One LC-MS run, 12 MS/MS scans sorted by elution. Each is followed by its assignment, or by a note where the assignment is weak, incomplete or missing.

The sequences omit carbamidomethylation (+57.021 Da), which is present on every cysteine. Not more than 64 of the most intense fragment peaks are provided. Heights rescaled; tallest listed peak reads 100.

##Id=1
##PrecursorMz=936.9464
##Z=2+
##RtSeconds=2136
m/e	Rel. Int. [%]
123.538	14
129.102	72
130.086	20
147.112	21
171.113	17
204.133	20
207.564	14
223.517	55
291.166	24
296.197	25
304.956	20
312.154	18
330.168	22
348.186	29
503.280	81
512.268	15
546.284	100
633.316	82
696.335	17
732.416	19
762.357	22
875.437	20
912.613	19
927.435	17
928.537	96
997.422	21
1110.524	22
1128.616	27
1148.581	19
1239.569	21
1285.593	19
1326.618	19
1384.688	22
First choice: GLNSSQHCLLESPTGSGK picked at isotope +1
Est. probability: 99%
Marked peaks: 129.10 (y_1-H2O+), 130.09 (y_1-NH3+), 147.11 (y_1+), 171.11 (b_2+), 204.13 (y_2+), 291.17 (y_3+), 348.19 (y_4+), 546.28 (y_6+), 633.32 (y_7+), 762.36 (y_8+), 875.44 (y_9+), 927.44 (parent-H2O++), 1110.52 (b_10+), 1239.57 (b_11+), 1285.59 (y_12+), 1326.62 (b_12+)

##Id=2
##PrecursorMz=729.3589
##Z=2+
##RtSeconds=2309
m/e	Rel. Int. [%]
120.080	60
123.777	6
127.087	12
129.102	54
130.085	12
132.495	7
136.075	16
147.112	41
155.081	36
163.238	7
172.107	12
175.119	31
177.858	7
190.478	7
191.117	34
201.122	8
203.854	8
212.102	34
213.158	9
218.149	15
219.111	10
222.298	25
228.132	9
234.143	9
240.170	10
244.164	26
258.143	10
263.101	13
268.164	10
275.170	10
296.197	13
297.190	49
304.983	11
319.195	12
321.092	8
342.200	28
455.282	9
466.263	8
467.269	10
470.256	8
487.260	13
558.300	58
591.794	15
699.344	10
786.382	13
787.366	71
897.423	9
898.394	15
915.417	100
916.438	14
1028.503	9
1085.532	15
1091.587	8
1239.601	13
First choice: AFGPGLQGGN[Deamidated]AGSPAR
Est. probability: 99%
Marked peaks: 120.08 (imm(F)), 127.09 (int. GP-CO), 155.08 (int. GP), 175.12 (y_1+), 191.12 (a_2+), 212.10 (int. GPG), 219.11 (b_2+), 268.16 (int. PGL), 487.26 (y_5+), 558.30 (y_6+), 591.79 (y_13++), 787.37 (y_9+), 897.42 (y_10-H2O+), 898.39 (y_10-NH3+), 915.42 (y_10+), 1028.50 (y_11+), 1085.53 (y_12+), 1239.60 (y_14+)

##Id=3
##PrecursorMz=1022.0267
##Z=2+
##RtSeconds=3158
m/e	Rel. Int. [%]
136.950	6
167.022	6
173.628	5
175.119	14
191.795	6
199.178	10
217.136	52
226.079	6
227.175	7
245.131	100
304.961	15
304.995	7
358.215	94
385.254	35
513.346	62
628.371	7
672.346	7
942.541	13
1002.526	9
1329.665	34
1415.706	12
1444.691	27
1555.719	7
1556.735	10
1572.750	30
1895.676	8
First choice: MILIQDGSQN[Deamidated]TNVDKPLR
Est. probability: 95%
Marked peaks: 175.12 (y_1+), 199.18 (int. IL-CO), 217.14 (a_2+), 227.18 (int. IL), 245.13 (b_2+), 358.22 (b_3+), 385.25 (y_3+), 513.35 (y_4+), 628.37 (y_5+), 942.54 (y_8+), 1329.67 (y_12+), 1415.71 (b_13+), 1444.69 (y_13+), 1555.72 (y_14-NH3+), 1572.75 (y_14+)

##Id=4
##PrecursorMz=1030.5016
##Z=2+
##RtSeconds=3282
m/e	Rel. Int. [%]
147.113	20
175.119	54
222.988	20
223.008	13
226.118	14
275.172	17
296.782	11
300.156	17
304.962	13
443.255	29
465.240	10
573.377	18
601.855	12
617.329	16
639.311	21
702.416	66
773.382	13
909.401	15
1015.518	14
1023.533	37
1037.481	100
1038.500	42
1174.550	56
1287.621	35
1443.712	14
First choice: LGELTMQLHPVSDSSPAGAK and a sodium ion in place of a proton (+21.982 Da), position not fixed by the fragments
Est. probability: 40%
Marked peaks: 147.11 (y_1+), 226.12 (int. PAG), 275.17 (y_3+), 300.16 (b_3+), 443.26 (y_5+), 617.33 (y_7+), 773.38 (b_7+), 1023.53 (b_9+), 1037.48 (y_11+), 1174.55 (y_12+), 1287.62 (y_13+), 1443.71 (b_13+)

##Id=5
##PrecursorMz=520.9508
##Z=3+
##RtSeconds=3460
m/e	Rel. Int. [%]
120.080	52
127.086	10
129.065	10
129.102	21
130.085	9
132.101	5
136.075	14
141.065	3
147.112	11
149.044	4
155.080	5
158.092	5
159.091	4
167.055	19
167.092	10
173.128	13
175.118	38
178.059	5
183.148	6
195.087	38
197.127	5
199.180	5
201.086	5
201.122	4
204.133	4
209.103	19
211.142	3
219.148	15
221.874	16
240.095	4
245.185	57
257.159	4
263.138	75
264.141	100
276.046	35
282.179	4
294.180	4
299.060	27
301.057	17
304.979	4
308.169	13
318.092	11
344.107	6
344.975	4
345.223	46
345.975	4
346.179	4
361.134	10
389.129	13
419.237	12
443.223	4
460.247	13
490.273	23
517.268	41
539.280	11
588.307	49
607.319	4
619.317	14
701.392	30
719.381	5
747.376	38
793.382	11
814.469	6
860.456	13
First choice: HAPLAEQILAGN[Deamidated]AVR
Est. probability: 99%
Marked peaks: 158.09 (y_1-NH3+), 175.12 (y_1+), 209.10 (b_2+), 257.16 (y_2-NH3+), 282.18 (int. APL), 345.22 (y_3+), 419.24 (b_4+), 443.22 (y_4-NH3+), 460.25 (y_4+), 490.27 (b_5+), 517.27 (y_5+), 539.28 (int. PLAEQ), 588.31 (y_6+), 619.32 (b_6+), 701.39 (y_7+), 719.38 (a_7+), 747.38 (b_7+), 814.47 (y_8+), 860.46 (b_8+)

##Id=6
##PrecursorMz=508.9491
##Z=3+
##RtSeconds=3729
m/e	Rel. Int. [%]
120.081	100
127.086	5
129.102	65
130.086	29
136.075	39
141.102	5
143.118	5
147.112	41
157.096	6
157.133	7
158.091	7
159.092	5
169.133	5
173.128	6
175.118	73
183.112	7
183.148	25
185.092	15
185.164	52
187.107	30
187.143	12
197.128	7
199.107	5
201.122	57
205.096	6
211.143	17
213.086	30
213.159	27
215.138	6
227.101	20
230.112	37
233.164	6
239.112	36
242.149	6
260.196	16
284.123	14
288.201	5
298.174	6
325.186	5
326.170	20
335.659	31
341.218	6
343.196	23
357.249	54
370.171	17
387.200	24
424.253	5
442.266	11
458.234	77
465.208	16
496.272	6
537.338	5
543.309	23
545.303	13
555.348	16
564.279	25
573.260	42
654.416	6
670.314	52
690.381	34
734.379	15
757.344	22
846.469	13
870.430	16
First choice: VLTQLVLSPDAPDR picked at isotope +1
Est. probability: 99%
Marked peaks: 158.09 (y_1-NH3+), 175.12 (y_1+), 185.16 (a_2+), 213.16 (b_2+), 284.12 (int. PDA), 298.17 (int. LSP), 325.19 (int. LTQ-H2O), 335.66 (y_6++), 341.22 (int. QLV), 343.20 (int. LTQ), 370.17 (y_3-NH3+), 387.20 (y_3+), 424.25 (b_4-H2O+), 442.27 (b_4+), 458.23 (y_4+), 537.34 (b_5-H2O+), 555.35 (b_5+), 573.26 (y_5+), 654.42 (b_6+), 670.31 (y_6+), 757.34 (y_7+), 870.43 (y_8+)

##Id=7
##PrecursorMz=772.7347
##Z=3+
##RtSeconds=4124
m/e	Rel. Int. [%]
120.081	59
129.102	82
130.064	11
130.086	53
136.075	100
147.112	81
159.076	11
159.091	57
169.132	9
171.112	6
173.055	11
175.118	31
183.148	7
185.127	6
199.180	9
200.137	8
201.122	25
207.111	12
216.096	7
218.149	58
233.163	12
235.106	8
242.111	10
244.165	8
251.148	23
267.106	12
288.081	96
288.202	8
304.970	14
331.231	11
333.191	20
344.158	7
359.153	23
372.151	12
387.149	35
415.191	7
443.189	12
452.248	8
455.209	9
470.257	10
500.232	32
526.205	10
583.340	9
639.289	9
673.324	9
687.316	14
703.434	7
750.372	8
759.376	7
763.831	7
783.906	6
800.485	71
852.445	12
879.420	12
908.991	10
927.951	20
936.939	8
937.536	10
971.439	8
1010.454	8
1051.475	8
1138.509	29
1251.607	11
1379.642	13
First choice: DGN[Deamidated]VLLHEMQIQHPTASLIAK
Est. probability: 70%
Other candidates: DGN[Deamidated]VLLHEMQIQHPTASIIAK, probability 25%
Marked peaks under the best match: 129.10 (y_1-H2O+), 130.09 (y_1-NH3+), 147.11 (y_1+), 159.08 (int. AS), 173.06 (b_2+), 185.13 (int. IA), 200.14 (y_2-H2O+), 201.12 (y_2-NH3+), 218.15 (y_2+), 251.15 (int. LH), 267.11 (int. HE), 288.08 (b_3+), 331.23 (y_3+), 359.15 (a_4+), 387.15 (b_4+), 470.26 (int. PTASL), 500.23 (b_5+), 526.21 (int. HEMQ), 583.34 (int. PTASLI), 703.43 (y_7+), 750.37 (b_7+), 783.91 (y_14++), 800.49 (y_8+), 852.45 (y_15++), 879.42 (b_8+), 908.99 (y_16++), 927.95 (b_17-H2O++), 936.94 (b_17++), 937.54 (y_9+), 1010.45 (b_9+), 1138.51 (b_10+), 1251.61 (b_11+), 1379.64 (b_12+)

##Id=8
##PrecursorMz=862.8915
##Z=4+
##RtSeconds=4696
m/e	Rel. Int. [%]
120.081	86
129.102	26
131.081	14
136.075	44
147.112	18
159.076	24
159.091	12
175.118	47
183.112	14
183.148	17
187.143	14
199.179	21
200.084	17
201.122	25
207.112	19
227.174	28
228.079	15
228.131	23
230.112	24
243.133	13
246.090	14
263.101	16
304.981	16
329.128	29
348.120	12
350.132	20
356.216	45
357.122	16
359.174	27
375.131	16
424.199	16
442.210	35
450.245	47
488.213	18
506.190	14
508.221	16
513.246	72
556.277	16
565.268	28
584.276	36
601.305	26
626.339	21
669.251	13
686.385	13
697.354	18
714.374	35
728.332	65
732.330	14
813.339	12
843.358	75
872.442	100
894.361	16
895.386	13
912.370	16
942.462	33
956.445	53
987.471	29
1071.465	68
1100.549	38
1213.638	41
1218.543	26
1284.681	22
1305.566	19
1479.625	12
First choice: SAAEM[Oxidation]YGSVPEHPSPSPLLSSSFDLDYDFQR picked at isotope +3
Est. probability: 99%
Marked peaks: 120.08 (imm(F)), 131.08 (a_2+), 136.08 (imm(Y)), 159.08 (b_2+), 175.12 (y_1+), 230.11 (b_3+), 348.12 (int. AEM[Oxidation]), 350.13 (int. SFD), 450.25 (y_3+), 506.19 (b_5+), 565.27 (y_4+), 669.25 (b_6+), 728.33 (y_5+), 813.34 (b_16-H2O++), 843.36 (y_6+), 894.36 (b_9-H2O+), 912.37 (b_9+), 956.45 (y_7+), 1071.47 (y_8+), 1218.54 (y_9+), 1305.57 (y_10+), 1479.63 (y_12+)

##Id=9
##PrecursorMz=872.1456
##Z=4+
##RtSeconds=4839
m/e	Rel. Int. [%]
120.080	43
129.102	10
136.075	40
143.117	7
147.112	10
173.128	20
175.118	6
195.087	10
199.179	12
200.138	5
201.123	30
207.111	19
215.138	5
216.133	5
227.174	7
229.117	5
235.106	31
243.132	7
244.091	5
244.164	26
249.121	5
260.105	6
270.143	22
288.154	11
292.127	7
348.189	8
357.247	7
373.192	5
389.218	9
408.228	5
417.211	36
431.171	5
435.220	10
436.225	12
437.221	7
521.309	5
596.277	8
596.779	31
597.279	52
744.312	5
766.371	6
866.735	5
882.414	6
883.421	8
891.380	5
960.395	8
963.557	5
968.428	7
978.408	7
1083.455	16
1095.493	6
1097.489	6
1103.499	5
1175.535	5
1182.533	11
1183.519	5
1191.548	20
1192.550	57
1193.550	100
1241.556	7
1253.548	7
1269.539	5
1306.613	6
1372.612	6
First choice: LLPPNSSSSSFSYQFSDLDSAAVDSDMYDLPK picked at isotope +2
Est. probability: 85%
Marked peaks: 120.08 (imm(F)), 129.10 (y_1-H2O+), 136.08 (imm(Y)), 147.11 (y_1+), 199.18 (a_2+), 227.17 (b_2+), 244.16 (y_2+), 357.25 (y_3+), 431.17 (int. SDLD), 766.37 (y_6+), 968.43 (y_8+), 1083.46 (y_9+), 1182.53 (y_10+), 1253.55 (y_11+), 1306.61 (y_12-H2O+)

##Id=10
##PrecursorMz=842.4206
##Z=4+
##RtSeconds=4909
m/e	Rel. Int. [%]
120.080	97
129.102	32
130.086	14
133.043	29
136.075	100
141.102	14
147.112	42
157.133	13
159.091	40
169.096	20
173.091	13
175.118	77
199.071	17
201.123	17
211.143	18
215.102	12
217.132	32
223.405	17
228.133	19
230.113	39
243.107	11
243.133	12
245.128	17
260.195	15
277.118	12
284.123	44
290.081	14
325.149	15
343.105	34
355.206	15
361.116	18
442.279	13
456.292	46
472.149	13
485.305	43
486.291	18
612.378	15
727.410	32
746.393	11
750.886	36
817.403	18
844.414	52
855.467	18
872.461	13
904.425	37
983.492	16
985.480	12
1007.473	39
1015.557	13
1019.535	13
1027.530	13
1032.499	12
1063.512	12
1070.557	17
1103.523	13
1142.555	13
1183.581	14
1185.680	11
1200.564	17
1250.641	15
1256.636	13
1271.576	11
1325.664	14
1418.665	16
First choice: LDDKDLPSVPPLELSVPADYPAQSPMWIDR picked at isotope +2
Est. probability: 60%
Marked peaks: 136.08 (imm(Y)), 159.09 (imm(W)), 175.12 (y_1+), 201.12 (a_2+), 284.12 (int. PAD), 817.40 (y_6+), 904.43 (y_7+), 983.49 (b_9+), 1032.50 (y_8+), 1063.51 (b_10-NH3+), 1103.52 (y_9+), 1200.56 (y_10+)

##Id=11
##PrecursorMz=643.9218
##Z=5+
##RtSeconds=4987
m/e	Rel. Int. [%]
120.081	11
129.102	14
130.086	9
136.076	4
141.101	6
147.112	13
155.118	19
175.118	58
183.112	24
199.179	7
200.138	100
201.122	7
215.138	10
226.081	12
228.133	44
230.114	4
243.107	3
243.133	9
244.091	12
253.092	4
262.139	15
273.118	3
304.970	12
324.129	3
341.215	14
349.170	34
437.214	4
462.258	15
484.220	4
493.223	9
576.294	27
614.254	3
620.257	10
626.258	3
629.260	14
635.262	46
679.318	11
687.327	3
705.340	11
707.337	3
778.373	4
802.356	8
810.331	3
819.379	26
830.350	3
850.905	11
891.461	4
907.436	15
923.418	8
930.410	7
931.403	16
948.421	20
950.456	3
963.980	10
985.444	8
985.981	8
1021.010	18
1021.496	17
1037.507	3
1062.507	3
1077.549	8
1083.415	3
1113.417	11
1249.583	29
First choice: NLIDEGHAATQLVNQLHDAIIENENLSDK picked at isotope +1
Est. probability: 85%
Marked peaks: 129.10 (y_1-H2O+), 130.09 (y_1-NH3+), 147.11 (y_1+), 183.11 (int. LS-H2O), 200.14 (a_2+), 201.12 (int. LS), 215.14 (int. IE-CO), 226.08 (int. EN-H2O), 228.13 (b_2+), 230.11 (int. TQ), 243.11 (int. NQ), 243.13 (int. IE), 244.09 (int. EN), 253.09 (int. HD), 262.14 (y_2+), 324.13 (int. EGH), 341.22 (b_3+), 349.17 (y_3+), 437.21 (int. LHDA), 462.26 (y_4+), 576.29 (y_5+), 687.33 (y_6-H2O+), 705.34 (y_6+), 802.36 (y_7-NH3+), 819.38 (y_7+), 930.41 (y_8-H2O+), 931.40 (y_8-NH3+), 948.42 (y_8+), 1021.01 (b_19++), 1077.55 (b_20++)

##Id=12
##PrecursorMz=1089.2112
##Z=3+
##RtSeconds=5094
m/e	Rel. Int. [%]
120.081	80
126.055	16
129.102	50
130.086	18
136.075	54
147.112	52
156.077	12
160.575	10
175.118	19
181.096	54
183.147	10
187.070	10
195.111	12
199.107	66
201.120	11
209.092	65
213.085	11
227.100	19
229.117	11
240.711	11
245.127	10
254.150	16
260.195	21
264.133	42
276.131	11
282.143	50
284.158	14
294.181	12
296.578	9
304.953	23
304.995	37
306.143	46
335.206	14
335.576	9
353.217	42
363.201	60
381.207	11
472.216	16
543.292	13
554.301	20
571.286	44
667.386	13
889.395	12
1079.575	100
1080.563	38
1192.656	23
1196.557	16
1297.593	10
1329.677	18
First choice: EPPPSVLEADLTEGDLANSHLPSEVLYMLK picked at isotope +1
Est. probability: 90%
Marked peaks: 129.10 (y_1-H2O+), 130.09 (y_1-NH3+), 136.08 (imm(Y)), 147.11 (y_1+), 199.11 (a_2+), 209.09 (b_2-H2O+), 227.10 (b_2+), 260.20 (y_2+), 264.13 (int. PPS-H2O), 282.14 (int. PPS), 284.16 (int. PSV), 306.14 (b_3-H2O+), 554.30 (y_4+), 667.39 (y_5+), 1079.58 (y_9+), 1192.66 (y_10+), 1329.68 (y_24++)

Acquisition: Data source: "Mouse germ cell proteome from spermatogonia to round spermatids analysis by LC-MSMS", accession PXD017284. Taxonomy: Mus musculus. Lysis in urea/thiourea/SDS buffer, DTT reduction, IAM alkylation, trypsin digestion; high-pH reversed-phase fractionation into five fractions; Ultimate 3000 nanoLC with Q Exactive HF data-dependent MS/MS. The sample: material: male germ cells; fraction: fraction 2. Enzyme: trypsin. Mass spectrometer: Q Exactive HF. Fragmentation method: HCD.